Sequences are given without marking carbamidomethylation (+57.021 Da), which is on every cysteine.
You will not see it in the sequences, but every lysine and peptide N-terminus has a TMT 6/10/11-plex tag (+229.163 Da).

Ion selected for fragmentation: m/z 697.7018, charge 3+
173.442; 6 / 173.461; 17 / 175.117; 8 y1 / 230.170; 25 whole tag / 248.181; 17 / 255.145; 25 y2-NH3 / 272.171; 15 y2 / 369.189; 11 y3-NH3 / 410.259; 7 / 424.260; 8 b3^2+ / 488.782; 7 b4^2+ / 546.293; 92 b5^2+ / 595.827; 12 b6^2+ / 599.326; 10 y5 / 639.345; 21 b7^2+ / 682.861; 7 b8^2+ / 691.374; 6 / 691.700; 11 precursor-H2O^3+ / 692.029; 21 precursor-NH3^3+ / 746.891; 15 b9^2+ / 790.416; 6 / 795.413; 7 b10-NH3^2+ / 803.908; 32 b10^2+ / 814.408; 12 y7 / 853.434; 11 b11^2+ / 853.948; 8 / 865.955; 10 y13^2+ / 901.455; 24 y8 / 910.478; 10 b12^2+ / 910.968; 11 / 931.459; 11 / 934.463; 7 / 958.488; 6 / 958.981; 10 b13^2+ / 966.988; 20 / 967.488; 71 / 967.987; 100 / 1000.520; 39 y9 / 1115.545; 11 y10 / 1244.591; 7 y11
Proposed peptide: MKEEDVSSQNVNPR
Posterior probability: 99%
Modifications: only the fixed ones
Formula: C81[13C]8H149N23[15N]2O30S
Precursor mass error: +0.2 ppm
Explained intensity: 61%
Backbone bonds with an ion: 12 of 13
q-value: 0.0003
Order not shown by the fragments: K2-E3

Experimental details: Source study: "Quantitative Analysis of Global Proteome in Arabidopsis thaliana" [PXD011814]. The biological material was derived from Arabidopsis thaliana. Experimental condition: material: seedling. The enzyme used for digestion was trypsin. Setup: Q Exactive, HCD.